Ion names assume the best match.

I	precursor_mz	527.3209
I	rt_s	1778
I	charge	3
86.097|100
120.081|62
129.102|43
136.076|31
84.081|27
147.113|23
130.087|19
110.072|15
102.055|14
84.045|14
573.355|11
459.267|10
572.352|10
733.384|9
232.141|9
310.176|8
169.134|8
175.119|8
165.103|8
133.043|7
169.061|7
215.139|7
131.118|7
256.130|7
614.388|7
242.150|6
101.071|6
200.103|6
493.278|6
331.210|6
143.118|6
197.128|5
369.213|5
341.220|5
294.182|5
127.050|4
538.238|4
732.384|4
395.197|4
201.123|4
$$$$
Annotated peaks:
  84.045 E-H2O immonium
  84.081 K-NH3 immonium
  86.097 L/I immonium
  101.071 Q immonium
  102.055 E immonium
  129.102 y1-H2O
  130.087 y1-NH3
  147.113 y1
  242.150 b2
  256.130 internal-PSA
  369.213 internal-IPSA
  614.388 y6
Best match: IQAEKPVSIPSAIVK
Assignment confidence: 0.60
Other contenders: none in contention
Neutral mass: 1578.941 Da

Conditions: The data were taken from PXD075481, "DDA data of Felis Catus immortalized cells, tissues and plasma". Species sampled: Felis catus. Sample conditions: material: brain tissue; health: healthy. Digested with trypsin. Instrument and fragmentation method: Q Exactive HF, HCD.